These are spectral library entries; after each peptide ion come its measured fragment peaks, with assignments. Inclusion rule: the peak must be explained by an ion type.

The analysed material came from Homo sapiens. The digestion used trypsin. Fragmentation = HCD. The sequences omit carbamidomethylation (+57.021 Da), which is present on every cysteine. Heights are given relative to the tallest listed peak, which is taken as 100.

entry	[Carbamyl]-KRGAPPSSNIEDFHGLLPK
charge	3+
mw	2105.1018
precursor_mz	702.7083
mass RelativeIntensity assignment
147.113 38 y1
226.155 27 y2-H2O
244.166 100 y2
456.266 29 b4
460.741 13 b9-H2O^2+
469.746 35 b9^2+
526.287 13 b10^2+
527.356 26 y5
664.422 13 y6
697.034 22 p-NH3^3+
697.372 31 p-NH3^3+ M+1
875.445 33 b16^2+
923.463 28 b17-NH3^2+
926.511 44 y8
931.987 29 b17^2+
938.481 43 b9
1055.553 92 y9
1168.637 12 y10
Probability: 99%

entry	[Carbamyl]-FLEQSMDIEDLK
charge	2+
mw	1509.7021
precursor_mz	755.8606
mass RelativeIntensity assignment
104.053 12 imm M
120.081 100 imm F
129.102 44 y1-H2O
130.087 23 y1-NH3
147.113 31 y1
163.087 44 a1
191.081 63 b1
215.140 22 internal LE-CO
243.134 26 internal LE
260.197 34 y2
304.166 42 b2
375.224 12 y3
476.178 41 internal EQSM
504.265 9 y4
863.424 20 y7
950.452 52 y8
1061.483 34 y9-NH3
1078.495 27 y9
1207.539 29 y10
1320.625 9 y11
Probability: 99%

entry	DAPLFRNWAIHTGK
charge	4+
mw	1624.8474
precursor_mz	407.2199
mass RelativeIntensity assignment
120.081 8 imm F
129.102 16 y1-H2O
147.113 10 y1
159.077 100 a2
159.091 8 imm W
183.149 39 internal PL-CO
187.072 23 b2
204.134 14 y2
211.144 8 internal PL
221.624 9 y4^2+
239.114 10 internal HT
305.182 33 y3
360.703 21 y12^4+
360.954 19 y12^4+ M+1
410.556 11 y10^3+
424.230 16 y4-H2O
442.241 30 y4
448.251 13 y11^3+
480.602 21 y12^3+
555.326 19 y5
606.325 15 y10-H2O^2+
615.331 43 y10^2+
626.362 10 y6
662.866 12 y11-H2O^2+
671.873 42 y11^2+
Probability: 99%

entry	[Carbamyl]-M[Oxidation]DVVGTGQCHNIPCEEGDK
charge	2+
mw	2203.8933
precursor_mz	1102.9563
mass RelativeIntensity assignment
147.113 7 y1
191.049 15 b1
306.076 31 b2
319.161 16 y3
341.146 11 b3-CH4SO
377.149 21 a3
387.134 7 b3-H2O
405.144 28 b3
430.193 5 y4-H2O
448.204 14 y4
516.176 7 internal PCEE
577.247 9 y5
688.224 12 internal PCEEGD
737.278 9 y6
816.321 7 y7-H2O
834.331 100 y7
851.352 10 y15^2+
900.886 6 y16^2+
947.415 11 y8
1061.457 10 y9
1194.493 5 b11-CH4SO
1198.517 8 y10
1258.492 7 b11
1358.551 5 y11
1371.574 5 b12
1543.626 6 y13
1701.694 14 y15
1800.764 5 y16
Probability: 99%

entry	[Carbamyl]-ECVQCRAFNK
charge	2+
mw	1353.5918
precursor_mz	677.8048
mass RelativeIntensity assignment
102.055 24 imm E
120.081 29 imm F
129.102 96 y1-H2O
130.087 36 y1-NH3
133.043 57 imm C(cam)
145.061 26 a1
147.113 51 y1
173.056 35 b1
244.129 22 y2-NH3
261.156 70 y2
333.087 78 b2
591.779 66 y9^2+
635.366 20 y5
669.291 54 p-NH3^2+
778.362 28 y6-NH3
795.391 60 y6
906.426 52 y7-NH3
923.451 100 y7
947.381 23 b7
1022.520 48 y8
1066.450 21 a8
1094.450 43 b8
1182.544 19 y9
1208.499 37 b9
Probability: 99%